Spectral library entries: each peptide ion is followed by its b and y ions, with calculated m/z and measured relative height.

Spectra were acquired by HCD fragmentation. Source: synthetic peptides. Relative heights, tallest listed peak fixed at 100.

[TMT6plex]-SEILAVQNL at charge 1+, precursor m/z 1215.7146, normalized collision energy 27
317.202 (3) "b1"
374.203 (2) "y3"
446.245 (14) "b2"
559.329 (31) "b3"
657.393 (2) "y6"
672.413 (54) "b4"
743.450 (85) "b5"
770.477 (1) "y7"
842.518 (100) "b6"
970.577 (42) "b7"
1084.620 (20) "b8"

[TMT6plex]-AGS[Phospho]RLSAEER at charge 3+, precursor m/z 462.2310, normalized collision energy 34
175.119 (69) "y1"
252.624 (2) "y4++"
296.140 (3) "y5++"
304.162 (100) "y2"
341.168 (2) "b4++"
352.682 (1) "y6++"
358.229 (5) "b2"
430.733 (8) "y7++"
433.204 (19) "y3"
504.241 (28) "y4"
591.273 (43) "y5"
704.357 (20) "y6"

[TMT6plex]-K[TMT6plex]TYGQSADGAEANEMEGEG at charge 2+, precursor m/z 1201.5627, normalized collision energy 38
205.082 (1) "y2"
262.103 (4) "y3"
391.146 (3) "y4"
522.186 (4) "y5"
587.428 (40) "b1"
683.872 (71) "b9++"
688.476 (17) "b2"
719.391 (71) "b10++"
783.912 (100) "b11++"
819.430 (44) "b12++"
851.539 (14) "b3"
876.452 (44) "b13++"
908.561 (10) "b4"
940.973 (40) "b14++"
1006.493 (4) "b15++"
1036.619 (19) "b5"
1071.015 (3) "b16++"
1123.651 (14) "b6"
1194.688 (9) "b7"
1309.715 (27) "b8"
1366.737 (8) "b9"
1437.774 (8) "b10"
1566.816 (6) "b11"
1637.854 (3) "b12"
1751.896 (1) "b13"

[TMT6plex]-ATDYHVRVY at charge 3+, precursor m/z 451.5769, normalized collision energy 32
182.081 (3) "y1"
281.150 (1) "y2"
301.207 (4) "b1"
337.193 (38) "y5++"
402.255 (5) "b2"
409.206 (4) "b5++"
418.724 (15) "y6++"
437.251 (13) "y3"
458.740 (1) "b6++"
517.282 (100) "b3"
526.762 (1) "y8++"
536.319 (58) "y4"
536.790 (4) "b7++"
673.378 (24) "y5"
680.345 (29) "b4"
817.404 (1) "b5"
836.441 (3) "y6"
951.468 (1) "y7"

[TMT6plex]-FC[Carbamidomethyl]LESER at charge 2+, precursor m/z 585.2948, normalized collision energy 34
175.119 (100) "y1"
304.162 (5) "y2"
377.239 (23) "b1"
391.194 (57) "y3"
520.236 (8) "y4"
537.269 (35) "b2"
633.320 (10) "y5"
650.353 (29) "b3"
779.396 (59) "b4"
793.351 (22) "y6"
866.428 (22) "b5"
995.471 (34) "b6"

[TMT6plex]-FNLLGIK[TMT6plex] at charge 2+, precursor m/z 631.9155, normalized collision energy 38
376.276 (76) "y1"
377.239 (50) "b1"
489.360 (18) "y2"
491.282 (60) "b2"
546.381 (100) "y3"
604.366 (72) "b3"
659.465 (68) "y4"
717.450 (55) "b4"
772.549 (23) "y5"
774.471 (44) "b5"
886.592 (44) "y6"
887.555 (32) "b6"

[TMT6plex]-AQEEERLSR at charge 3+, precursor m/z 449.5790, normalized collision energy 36
175.119 (51) "y1"
262.151 (30) "y2"
266.172 (34) "y4++"
301.207 (39) "b1"
330.693 (100) "y5++"
375.235 (42) "y3"
395.214 (23) "y6++"
429.266 (55) "b2"
486.751 (16) "b6++"
523.765 (7) "y8++"
558.308 (58) "b3"
586.809 (22) "b8++"
687.351 (33) "b4"
816.394 (10) "b5"

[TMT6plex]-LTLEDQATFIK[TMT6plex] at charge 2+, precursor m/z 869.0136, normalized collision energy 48
343.254 (100) "b1"
376.276 (69) "y1"
444.302 (84) "b2"
489.360 (27) "y2"
557.386 (27) "b3"
636.428 (14) "y3"
686.429 (30) "b4"
737.476 (8) "y4"
801.456 (64) "b5"
808.513 (4) "y5"
929.514 (20) "b6"
1000.551 (8) "b7"

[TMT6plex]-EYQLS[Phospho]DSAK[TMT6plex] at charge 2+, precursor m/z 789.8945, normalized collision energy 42
359.213 (100) "b1"
376.276 (53) "y1"
447.313 (17) "y2"
522.276 (50) "b2"
534.345 (76) "y3"
649.372 (14) "y4"
650.335 (64) "b3"
763.419 (16) "b4"

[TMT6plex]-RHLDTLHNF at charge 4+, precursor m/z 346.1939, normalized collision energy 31
166.086 (12) "y1"
175.115 (2) "b2+++"
193.639 (4) "b1++"
251.152 (23) "b4+++"
262.169 (33) "b2++"
280.129 (3) "y2"
318.711 (10) "b3++"
368.215 (6) "b7+++"
376.224 (100) "b4++"
386.271 (29) "b1"
417.188 (9) "y3"
426.748 (70) "b5++"
483.290 (47) "b6++"
523.330 (4) "b2"
551.820 (3) "b7++"
751.441 (11) "b4"
852.489 (10) "b5"
965.573 (9) "b6"